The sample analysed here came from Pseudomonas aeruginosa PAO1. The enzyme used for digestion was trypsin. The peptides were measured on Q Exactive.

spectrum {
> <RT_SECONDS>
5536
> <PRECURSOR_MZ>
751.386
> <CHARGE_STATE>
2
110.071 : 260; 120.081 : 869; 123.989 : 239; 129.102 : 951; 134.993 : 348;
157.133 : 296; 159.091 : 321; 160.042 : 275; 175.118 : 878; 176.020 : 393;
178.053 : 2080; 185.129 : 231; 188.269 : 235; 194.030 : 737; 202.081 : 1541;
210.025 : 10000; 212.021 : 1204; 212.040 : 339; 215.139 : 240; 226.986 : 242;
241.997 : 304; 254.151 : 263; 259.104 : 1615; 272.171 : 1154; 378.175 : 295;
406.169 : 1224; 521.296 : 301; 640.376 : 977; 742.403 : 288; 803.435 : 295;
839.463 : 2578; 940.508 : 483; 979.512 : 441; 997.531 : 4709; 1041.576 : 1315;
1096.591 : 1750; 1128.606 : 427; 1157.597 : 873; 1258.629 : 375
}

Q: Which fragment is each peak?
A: y1 (175.118) | y2 (272.171) | y6 (742.403) | y7 (839.463) | y8 (940.508) | y9 (997.531) | y10 (1096.591) | b2 (202.081) | b3 (259.104) | b4 (406.169) | y9-H2O (979.512) | a4 (378.175) | imm. F (120.081)

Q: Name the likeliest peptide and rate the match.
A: NSGFVGTPEEVIPR
Confidence in the match: 99%
Close rivals: none in contention

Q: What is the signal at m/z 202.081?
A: The identity of the m/z 202.081 peak is b2: the first 2 residues (NS), charge 1+.

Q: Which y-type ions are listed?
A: y1, y2, y6, y7, y8, y9 and y10.

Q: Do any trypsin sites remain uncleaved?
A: No.